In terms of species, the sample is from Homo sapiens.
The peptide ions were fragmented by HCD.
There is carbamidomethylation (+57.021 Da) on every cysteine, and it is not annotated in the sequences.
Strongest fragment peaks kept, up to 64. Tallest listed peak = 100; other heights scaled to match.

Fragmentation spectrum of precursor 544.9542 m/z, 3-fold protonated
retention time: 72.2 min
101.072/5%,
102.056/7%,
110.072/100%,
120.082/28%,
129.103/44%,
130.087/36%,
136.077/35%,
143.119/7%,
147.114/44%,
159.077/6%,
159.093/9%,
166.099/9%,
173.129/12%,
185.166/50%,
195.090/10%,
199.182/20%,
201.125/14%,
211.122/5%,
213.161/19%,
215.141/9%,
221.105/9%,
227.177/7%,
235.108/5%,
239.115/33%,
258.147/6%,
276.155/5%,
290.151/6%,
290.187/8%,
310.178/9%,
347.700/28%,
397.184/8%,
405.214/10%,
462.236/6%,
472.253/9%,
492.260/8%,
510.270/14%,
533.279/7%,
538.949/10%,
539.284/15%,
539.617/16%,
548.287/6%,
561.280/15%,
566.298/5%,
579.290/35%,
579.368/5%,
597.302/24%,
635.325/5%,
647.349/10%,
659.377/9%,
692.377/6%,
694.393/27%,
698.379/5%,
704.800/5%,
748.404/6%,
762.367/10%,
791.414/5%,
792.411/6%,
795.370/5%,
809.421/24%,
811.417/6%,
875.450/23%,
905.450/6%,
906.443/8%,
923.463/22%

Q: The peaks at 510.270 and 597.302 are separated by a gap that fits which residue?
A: Here the gap is 87.032, a match for serine (S) with its residue mass of 87.032.

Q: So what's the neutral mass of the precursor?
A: It is 1631.841 Da, since (m/z − 1.00728) × 3 gives that value.

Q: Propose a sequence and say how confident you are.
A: HTTGLSLNN(+0.98)DRLYK, probability 99%

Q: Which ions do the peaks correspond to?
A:
147.114 → y1
310.178 → y2
579.368 → y4
290.187 → y4^2
694.393 → y5
347.700 → y5^2
809.421 → y6
405.214 → y6^2
923.463 → y7
462.236 → y7^2
647.349 → y11^2
239.115 → b2
397.184 → b4
510.270 → b5
597.302 → b6
129.103 → y1-18
130.087 → y1-17
791.414 → y6-18
905.450 → y7-18
906.443 → y7-17
221.105 → b2-18
492.260 → b5-18
579.290 → b6-18
290.151 → b6-18^2
692.377 → b7-18
211.122 → a2
538.949 → precursor-18^3
159.077 → internal TG
173.129 → internal LS-28
201.125 → internal LS
258.147 → internal GLS
548.287 → internal DRLY
110.072 → Imm-H
136.077 → Imm-Y
539.284 → precursor-18^3 iso1
539.617 → precursor-18^3 iso2

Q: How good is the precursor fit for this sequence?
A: The error is +8.6 ppm relative to the theoretical m/z of 544.9495.

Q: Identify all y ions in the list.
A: y1, y2, y4, y5, y6, y7 and y11.